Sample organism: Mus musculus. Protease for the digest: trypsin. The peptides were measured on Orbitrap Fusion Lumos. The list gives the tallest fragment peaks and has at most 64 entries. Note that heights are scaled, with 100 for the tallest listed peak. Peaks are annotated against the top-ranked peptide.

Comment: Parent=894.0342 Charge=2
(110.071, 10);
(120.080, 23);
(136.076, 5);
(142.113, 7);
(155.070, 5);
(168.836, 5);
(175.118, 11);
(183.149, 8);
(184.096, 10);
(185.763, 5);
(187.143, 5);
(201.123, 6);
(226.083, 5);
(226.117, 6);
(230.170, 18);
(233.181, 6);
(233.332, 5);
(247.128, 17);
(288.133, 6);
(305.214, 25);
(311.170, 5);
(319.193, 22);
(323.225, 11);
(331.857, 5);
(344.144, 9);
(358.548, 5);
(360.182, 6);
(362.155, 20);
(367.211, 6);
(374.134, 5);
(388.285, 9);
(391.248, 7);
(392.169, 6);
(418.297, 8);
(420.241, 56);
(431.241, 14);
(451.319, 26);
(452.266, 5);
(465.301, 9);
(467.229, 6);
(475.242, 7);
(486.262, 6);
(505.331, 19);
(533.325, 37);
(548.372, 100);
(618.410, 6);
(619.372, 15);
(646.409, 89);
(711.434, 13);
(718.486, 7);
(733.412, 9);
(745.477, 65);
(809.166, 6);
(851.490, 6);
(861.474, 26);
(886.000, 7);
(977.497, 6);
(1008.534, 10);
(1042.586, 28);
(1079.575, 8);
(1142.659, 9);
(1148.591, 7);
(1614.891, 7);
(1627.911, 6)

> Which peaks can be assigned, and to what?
{"y(1)": 451.319, "y(2)": 548.372, "y(3)": 711.434, "y(6)": 1042.586, "b(1)": 420.241, "b(2)": 533.325, "b(3)": 646.409, "b(4)": 745.477, "a(2)": 505.331, "a(3)": 618.410, "imm F": 120.080, "imm Y": 136.076, "intact tag": 305.214}

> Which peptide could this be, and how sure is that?
[TMTpro]-DILVPSFYPK[TMTpro]
Est. probability: 99%